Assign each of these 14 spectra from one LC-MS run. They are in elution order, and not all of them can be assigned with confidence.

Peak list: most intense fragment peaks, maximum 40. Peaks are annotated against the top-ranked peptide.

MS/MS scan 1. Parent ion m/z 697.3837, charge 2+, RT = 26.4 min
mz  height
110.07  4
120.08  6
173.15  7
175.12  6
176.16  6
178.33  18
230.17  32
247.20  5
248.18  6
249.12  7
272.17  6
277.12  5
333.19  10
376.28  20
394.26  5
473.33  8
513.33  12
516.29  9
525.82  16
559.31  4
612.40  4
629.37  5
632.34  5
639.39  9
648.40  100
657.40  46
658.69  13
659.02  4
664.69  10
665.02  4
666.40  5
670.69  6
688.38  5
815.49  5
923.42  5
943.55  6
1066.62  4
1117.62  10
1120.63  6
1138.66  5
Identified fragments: precursor-H3PO4 2+ at 648.40; tag ion at 230.17; y1 at 376.28; y2 at 513.33; precursor-H2O 2+ at 688.38; y3 at 612.40; immonium H at 110.07
Sequence: [TMT6plex]-S[Phospho]NVTAVHK[TMT6plex] 0.75 or [TMT6plex]-SNVT[Phospho]AVHK[TMT6plex] 0.15
Localization is not certain.
Measured neutral mass: 1392.753 Da

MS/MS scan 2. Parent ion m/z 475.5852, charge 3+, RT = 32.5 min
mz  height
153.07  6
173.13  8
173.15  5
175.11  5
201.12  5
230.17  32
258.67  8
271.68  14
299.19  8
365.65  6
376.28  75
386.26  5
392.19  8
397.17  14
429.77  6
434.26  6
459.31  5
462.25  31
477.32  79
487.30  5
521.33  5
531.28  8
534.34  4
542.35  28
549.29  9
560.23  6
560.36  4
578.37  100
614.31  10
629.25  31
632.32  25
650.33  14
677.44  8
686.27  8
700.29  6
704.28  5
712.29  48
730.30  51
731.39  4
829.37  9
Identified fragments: y3 at 578.37; y2 at 477.32; y1 at 376.28; b4-H2O at 730.30; tag ion at 230.17; b3-H2O at 629.25; b2-H3PO4 at 462.25; b1 at 397.17; b4-H3PO4 at 650.33; b5-H2O at 829.37; b3-H3PO4 at 549.29; int. TV-CO at 173.13; y4 at 677.44; b2 at 560.23; int. TV at 201.12; y2-H2O at 459.31; y3-H2O at 560.36
Sequence: [TMT6plex]-S[Phospho]YSTVTTK[TMT6plex] 0.99
Measured neutral mass: 1423.734 Da

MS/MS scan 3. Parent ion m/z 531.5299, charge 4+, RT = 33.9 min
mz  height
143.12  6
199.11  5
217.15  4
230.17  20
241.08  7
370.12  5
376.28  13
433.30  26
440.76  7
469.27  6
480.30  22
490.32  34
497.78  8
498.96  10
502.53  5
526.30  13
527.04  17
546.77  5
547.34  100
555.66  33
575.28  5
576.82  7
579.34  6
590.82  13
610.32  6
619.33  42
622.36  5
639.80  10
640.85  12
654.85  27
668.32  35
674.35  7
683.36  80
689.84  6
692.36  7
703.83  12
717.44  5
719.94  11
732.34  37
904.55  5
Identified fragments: y4 at 547.34; b14-H3PO4 2+ at 683.36; b12-H3PO4 2+ at 619.33; b14 2+ at 732.34; b12 2+ at 668.32; y3 at 490.32; b13-H3PO4 2+ at 654.85; y2 at 433.30; tag ion at 230.17; b11-H3PO4 2+ at 590.82; y1 at 376.28; b10-H3PO4 2+ at 526.30; b13 2+ at 703.83; b11 2+ at 639.80; b9-H3PO4 2+ at 497.78; b7-H3PO4 2+ at 440.76; b8-H3PO4 2+ at 469.27; b9 2+ at 546.77; b10 2+ at 575.28; y6 at 717.44; y2 2+ at 217.15
Sequence: [TMT6plex]-RPITGGS[Phospho]GGGEGAGLGGGK[TMT6plex] 0.70 or [TMT6plex]-RPIT[Phospho]GGSGGGEGAGLGGGK[TMT6plex] 0.25
Localization is not certain.
Measured neutral mass: 2122.090 Da

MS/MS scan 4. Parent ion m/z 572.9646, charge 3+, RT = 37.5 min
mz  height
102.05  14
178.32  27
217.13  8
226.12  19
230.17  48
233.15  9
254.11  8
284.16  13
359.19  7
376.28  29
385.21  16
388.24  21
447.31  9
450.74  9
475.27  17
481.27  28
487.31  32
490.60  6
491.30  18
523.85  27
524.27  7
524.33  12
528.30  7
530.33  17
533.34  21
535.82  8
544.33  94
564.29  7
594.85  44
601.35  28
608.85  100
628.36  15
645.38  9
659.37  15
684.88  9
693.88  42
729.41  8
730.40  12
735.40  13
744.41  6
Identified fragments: b7 2+ at 608.85; b6 2+ at 544.33; tag ion at 230.17; b9-H3PO4 2+ at 693.88; b3 at 487.31; b4 at 601.35; b2 at 388.24; b8 2+ at 659.37; immonium E at 102.05; b5 at 730.40; y2 at 233.15; b6-NH3 2+ at 535.82; b10-H3PO4 2+ at 744.41
Sequence: [TMT6plex]-ASVNEK[TMT6plex]ETS[Phospho]TL 0.90 or [TMT6plex]-ASVNEK[TMT6plex]ET[Phospho]STL 0.05
Localization is not certain.
Measured neutral mass: 1715.872 Da

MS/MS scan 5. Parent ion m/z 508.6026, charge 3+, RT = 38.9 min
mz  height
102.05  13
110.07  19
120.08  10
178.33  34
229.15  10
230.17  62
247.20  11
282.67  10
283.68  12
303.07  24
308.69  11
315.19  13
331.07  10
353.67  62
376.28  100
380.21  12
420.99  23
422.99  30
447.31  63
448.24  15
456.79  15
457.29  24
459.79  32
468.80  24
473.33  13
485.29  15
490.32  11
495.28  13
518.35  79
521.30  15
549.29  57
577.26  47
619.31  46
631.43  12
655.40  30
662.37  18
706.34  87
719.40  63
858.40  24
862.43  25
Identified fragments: y1 at 376.28; y3 at 706.34; b5 at 719.40; y3 2+ at 353.67; tag ion at 230.17; b3 at 549.29; y2 at 619.31; b5-CH4SO at 655.40; y5 at 862.43; int. SY[Phospho]-CO at 303.07; b4 at 662.37; b2 at 448.24; b3-CH4SO at 485.29; a3 at 521.30; int. SY[Phospho] at 331.07
Sequence: [TMT6plex]-AM[Oxidation]TLGVSY[Phospho]K[TMT6plex] 0.99
Measured neutral mass: 1522.786 Da

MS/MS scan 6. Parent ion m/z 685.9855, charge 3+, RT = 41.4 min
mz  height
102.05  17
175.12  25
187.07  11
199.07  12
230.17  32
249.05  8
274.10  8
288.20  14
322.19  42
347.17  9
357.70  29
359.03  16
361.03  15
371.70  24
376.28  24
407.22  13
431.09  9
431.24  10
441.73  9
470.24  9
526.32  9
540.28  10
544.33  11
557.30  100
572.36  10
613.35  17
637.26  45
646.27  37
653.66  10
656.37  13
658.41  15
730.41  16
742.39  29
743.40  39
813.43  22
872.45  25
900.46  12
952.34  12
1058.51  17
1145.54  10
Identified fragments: y5 at 557.30; y7 at 743.40; tag ion at 230.17; b6-H3PO4 at 742.39; y1 at 175.12; y8 at 872.45; b7-H3PO4 at 813.43; immonium E at 102.05; y10 at 1058.51; b5-H3PO4 at 613.35; y6 at 656.37; b8-H3PO4 at 900.46; int. GE at 187.07; b4 at 544.33; y5-NH3 at 540.28; y11 at 1145.54; b3 at 431.24; b4-H2O at 526.32; y3 at 347.17; int. SGE at 274.10
Sequence: [TMT6plex]-GGSIS[Phospho]EASGEESVPLGDR 0.99
Measured neutral mass: 2054.935 Da

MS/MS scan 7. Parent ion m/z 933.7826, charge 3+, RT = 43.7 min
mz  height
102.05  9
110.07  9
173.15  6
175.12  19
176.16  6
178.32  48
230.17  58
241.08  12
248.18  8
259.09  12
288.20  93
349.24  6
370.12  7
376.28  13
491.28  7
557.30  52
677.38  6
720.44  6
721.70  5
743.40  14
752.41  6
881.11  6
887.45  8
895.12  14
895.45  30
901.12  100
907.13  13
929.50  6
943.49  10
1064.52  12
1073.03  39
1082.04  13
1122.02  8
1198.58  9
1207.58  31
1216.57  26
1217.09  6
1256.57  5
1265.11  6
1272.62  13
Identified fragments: precursor-H3PO4 3+ at 901.12; y2 at 288.20; tag ion at 230.17; y5 at 557.30; b16-H3PO4 2+ at 1073.03; b19-H3PO4 2+ at 1207.58; b9 at 1216.57; y1 at 175.12; y12-H3PO4 2+ at 743.40; b13-H3PO4 2+ at 943.49; b16 2+ at 1122.02; b2 at 491.28; b4 at 677.38; a1 at 349.24; b19 2+ at 1256.57
Sequence: [TMT6plex]-FNSVSSYSDS[Phospho]RK[TMT6plex]SSGDGPDLR 0.30 or [TMT6plex]-FNSVSSYSDSRK[TMT6plex]S[Phospho]SGDGPDLR 0.30 or [TMT6plex]-FNSVS[Phospho]SYSDSRK[TMT6plex]SSGDGPDLR 0.10 or [TMT6plex]-FNSVSSYSDSRK[TMT6plex]SS[Phospho]GDGPDLR 0.05
Localization is not certain.
Measured neutral mass: 2798.326 Da

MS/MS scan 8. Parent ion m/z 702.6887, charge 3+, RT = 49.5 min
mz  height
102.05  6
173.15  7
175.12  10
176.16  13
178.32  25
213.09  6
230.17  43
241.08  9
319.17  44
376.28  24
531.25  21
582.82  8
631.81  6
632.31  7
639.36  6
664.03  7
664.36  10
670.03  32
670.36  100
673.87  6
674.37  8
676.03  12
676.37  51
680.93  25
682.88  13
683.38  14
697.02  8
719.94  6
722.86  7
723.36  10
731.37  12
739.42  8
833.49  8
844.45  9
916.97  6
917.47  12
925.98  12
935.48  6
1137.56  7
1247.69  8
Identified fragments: y3 at 319.17; tag ion at 230.17; precursor-H3PO4 3+ at 670.03; y5 at 531.25; b8-H3PO4 2+ M+1 at 683.38; b8-H3PO4 2+ at 682.88; y7 at 731.37; b8-H2O 2+ M+1 at 723.36; y1 at 175.12; y8 at 844.45; b6-H3PO4 2+ at 582.82; b9-H3PO4 2+ at 739.42; b8-H2O 2+ at 722.86; b6 2+ M+1 at 632.31; immonium E at 102.05; b7-H3PO4 2+ at 639.36; b6 2+ at 631.81
Sequence: [TMT6plex]-SK[TMT6plex]S[Phospho]EYELSIPDSGR 0.55 or [TMT6plex]-S[Phospho]K[TMT6plex]SEYELSIPDSGR 0.35
Localization is not certain.
Measured neutral mass: 2105.044 Da

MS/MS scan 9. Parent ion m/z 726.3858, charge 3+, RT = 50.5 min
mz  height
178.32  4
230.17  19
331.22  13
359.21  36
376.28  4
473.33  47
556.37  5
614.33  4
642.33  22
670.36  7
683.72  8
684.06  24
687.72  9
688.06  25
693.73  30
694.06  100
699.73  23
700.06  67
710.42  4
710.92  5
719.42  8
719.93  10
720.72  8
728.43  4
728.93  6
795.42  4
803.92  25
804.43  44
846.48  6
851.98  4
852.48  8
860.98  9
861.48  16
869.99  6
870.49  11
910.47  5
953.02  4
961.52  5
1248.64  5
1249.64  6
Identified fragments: y2 at 473.33; b13-H3PO4 2+ M+1 at 804.43; b1 at 359.21; precursor-H3PO4 3+ at 693.73; b13-H3PO4 2+ at 803.92; b4 at 642.33; tag ion at 230.17; y14-H3PO4 2+ M+1 at 861.48; a1 at 331.22; y11-H3PO4 2+ M+1 at 719.93; y14-H3PO4 2+ at 860.98; precursor-NH3 3+ at 720.72; y11-H3PO4 2+ at 719.42; b10 2+ at 670.36; y3-H3PO4 at 556.37; y1 at 376.28; a4 at 614.33
Sequence: [TMT6plex]-EPGEPPLFSRPST[Phospho]PK[TMT6plex] 0.85 or [TMT6plex]-EPGEPPLFSRPS[Phospho]TPK[TMT6plex] 0.05
Localization is not certain.
Measured neutral mass: 2176.136 Da

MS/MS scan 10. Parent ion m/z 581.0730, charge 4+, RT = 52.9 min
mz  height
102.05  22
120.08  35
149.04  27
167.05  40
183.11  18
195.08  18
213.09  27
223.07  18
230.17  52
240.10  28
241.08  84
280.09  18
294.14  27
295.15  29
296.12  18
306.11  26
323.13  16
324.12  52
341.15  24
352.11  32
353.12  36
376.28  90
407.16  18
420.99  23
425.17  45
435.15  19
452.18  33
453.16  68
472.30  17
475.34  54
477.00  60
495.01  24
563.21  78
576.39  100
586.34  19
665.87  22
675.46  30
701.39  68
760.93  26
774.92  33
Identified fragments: y3 at 576.39; y1 at 376.28; b10-H3PO4 2+ at 701.39; y2 at 475.34; tag ion at 230.17; immonium F at 120.08; b11-H3PO4 2+ at 774.92; y4 at 675.46; b9-H3PO4 2+ at 665.87; immonium E at 102.05; b3 at 586.34; b2 at 472.30
Sequence: [TMT6plex]-LENSSGSK[TMT6plex]S[Phospho]AFVTVK[TMT6plex] 0.30 or [TMT6plex]-LENSS[Phospho]GSK[TMT6plex]SAFVTVK[TMT6plex] 0.25 or [TMT6plex]-LENS[Phospho]SGSK[TMT6plex]SAFVTVK[TMT6plex] 0.25 or [TMT6plex]-LENSSGS[Phospho]K[TMT6plex]SAFVTVK[TMT6plex] 0.15
Localization is not certain.
Measured neutral mass: 2320.263 Da

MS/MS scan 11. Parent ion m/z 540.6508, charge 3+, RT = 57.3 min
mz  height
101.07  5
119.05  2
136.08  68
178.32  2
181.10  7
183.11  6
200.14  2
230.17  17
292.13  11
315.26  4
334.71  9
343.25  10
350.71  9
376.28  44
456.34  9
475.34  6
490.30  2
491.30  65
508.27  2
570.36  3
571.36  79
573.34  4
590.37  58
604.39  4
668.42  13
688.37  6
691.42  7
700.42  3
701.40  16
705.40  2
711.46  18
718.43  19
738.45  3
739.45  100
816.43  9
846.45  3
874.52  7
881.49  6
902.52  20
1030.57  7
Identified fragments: b5 at 739.45; b3 at 571.36; immonium Y at 136.08; y2 at 491.30; y3 at 590.37; y1 at 376.28; b6 at 902.52; y4 at 718.43; a5 at 711.46; tag ion at 230.17; y4-NH3 at 701.40; b4 at 668.42; int. YQ at 292.13; b1 at 343.25; b2 at 456.34; y4-H2O 2+ at 350.71; a6 at 874.52; b7 at 1030.57; y5 at 881.49; immonium Q at 101.07; y3-NH3 at 573.34; a1 at 315.26; y4-H2O at 700.42
Sequence: [TMT6plex]-ILDPAYQVDK[TMT6plex] 0.99
Measured neutral mass: 1618.931 Da

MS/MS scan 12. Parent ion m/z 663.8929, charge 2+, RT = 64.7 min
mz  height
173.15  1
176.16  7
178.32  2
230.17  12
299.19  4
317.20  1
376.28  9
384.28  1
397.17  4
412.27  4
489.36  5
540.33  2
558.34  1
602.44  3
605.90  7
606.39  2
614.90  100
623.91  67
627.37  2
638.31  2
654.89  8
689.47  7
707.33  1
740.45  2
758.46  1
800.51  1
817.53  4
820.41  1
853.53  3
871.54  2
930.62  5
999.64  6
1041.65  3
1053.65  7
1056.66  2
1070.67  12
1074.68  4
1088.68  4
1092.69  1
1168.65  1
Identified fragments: precursor-H3PO4 2+ at 614.90; tag ion at 230.17; y1 at 376.28; precursor-H2O 2+ at 654.89; y4 at 689.47; y2 at 489.36; y6 at 930.62; y5 at 817.53; b2-H3PO4 at 412.27; b1 at 397.17; y3 at 602.44; b6-H3PO4 at 853.53; b5-H3PO4 at 740.45; b3 at 638.31; b3-H3PO4 at 540.33; b4-H3PO4 at 627.37; b5-H2O at 820.41; b4-H2O at 707.33; y5-NH3 at 800.51
Sequence: [TMT6plex]-S[Phospho]LQSLLK[TMT6plex] 0.99
Measured neutral mass: 1325.771 Da

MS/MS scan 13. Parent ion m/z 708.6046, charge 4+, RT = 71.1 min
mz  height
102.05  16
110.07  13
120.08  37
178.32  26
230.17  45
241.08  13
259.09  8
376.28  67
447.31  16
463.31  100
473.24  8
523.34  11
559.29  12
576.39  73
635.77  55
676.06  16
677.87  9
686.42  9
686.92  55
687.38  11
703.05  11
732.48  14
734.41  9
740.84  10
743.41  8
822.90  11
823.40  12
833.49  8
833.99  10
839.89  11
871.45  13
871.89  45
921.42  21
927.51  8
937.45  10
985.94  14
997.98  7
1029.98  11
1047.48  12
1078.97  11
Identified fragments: y2 at 463.31; y3 at 576.39; y1 at 376.28; b9 2+ at 635.77; tag ion at 230.17; b13 2+ at 871.89; immonium F at 120.08; b14 2+ at 921.42; immonium E at 102.05; b15 2+ at 985.94; y5 at 732.48; b6-H3PO4 at 871.45; int. EE-H2O at 241.08; b3 at 559.29; b13-H3PO4 2+ M+1 at 823.40; b17 2+ at 1078.97; b13-H3PO4 2+ at 822.90; b17-H3PO4 2+ at 1029.98; b11 2+ at 740.84; int. PLFD at 473.24; int. EE at 259.09
Sequence: [TMT6plex]-DVDSRS[Phospho]PGM[Oxidation]PLFDVEEGVLSK[TMT6plex] 0.70 or [TMT6plex]-DVDS[Phospho]RSPGM[Oxidation]PLFDVEEGVLSK[TMT6plex] 0.25
Localization is not certain.
Measured neutral mass: 2830.389 Da

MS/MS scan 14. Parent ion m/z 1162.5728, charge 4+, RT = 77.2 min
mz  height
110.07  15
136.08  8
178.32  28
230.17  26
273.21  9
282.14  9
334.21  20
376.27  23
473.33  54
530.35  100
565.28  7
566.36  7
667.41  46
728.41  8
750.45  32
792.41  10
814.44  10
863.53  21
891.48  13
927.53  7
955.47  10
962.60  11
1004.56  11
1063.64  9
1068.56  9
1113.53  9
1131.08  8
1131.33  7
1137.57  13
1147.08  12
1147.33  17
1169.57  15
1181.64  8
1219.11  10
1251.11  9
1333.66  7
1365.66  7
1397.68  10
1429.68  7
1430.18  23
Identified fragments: y3 at 530.35; y2 at 473.33; y4 at 667.41; y5-CH4SO at 750.45; tag ion at 230.17; y1 at 376.27; b22 2+ M+1 at 1430.18; y6-CH4SO at 863.53; y4 2+ at 334.21; immonium H at 110.07; b6-CH4SO at 891.48; y19-H3PO4 2+ at 1147.08; b7-CH4SO at 1004.56; y7-CH4SO at 962.60; b6 at 955.47; y5 at 814.44; b5 at 792.41; b7 at 1068.56; y8-CH4SO at 1063.64; immonium Y at 136.08; b8 at 1181.64; b5-CH4SO at 728.41; y6 at 927.53; b22 2+ at 1429.68; b3 at 565.28
Sequence: [TMT6plex]-STM[Oxidation]INYLLGLEDTRYQLYT[Phospho]GAEPTTSEFTVLM[Oxidation]HGPK[TMT6plex] 0.35 or [TMT6plex]-STM[Oxidation]INYLLGLEDT[Phospho]RYQLYTGAEPTTSEFTVLM[Oxidation]HGPK[TMT6plex] 0.10 or [TMT6plex]-STM[Oxidation]INYLLGLEDTRYQLYTGAEPTTS[Phospho]EFTVLM[Oxidation]HGPK[TMT6plex] 0.10 or [TMT6plex]-STM[Oxidation]INYLLGLEDTRYQLY[Phospho]TGAEPTTSEFTVLM[Oxidation]HGPK[TMT6plex] 0.10
Localization is not certain.
Measured neutral mass: 4646.262 Da

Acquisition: The sample was obtained from Mus musculus. Experimental condition: strain: C57BL/6J; material: quadriceps muscle; extract: TiO2 phosphopeptide enrichment (acetyl-lysine flow-through); sex: female; mixed groups: young, aged, aged + Corylin, pooled reference. Protease for the digest: trypsin. The instrument in this experiment was Orbitrap Fusion Lumos.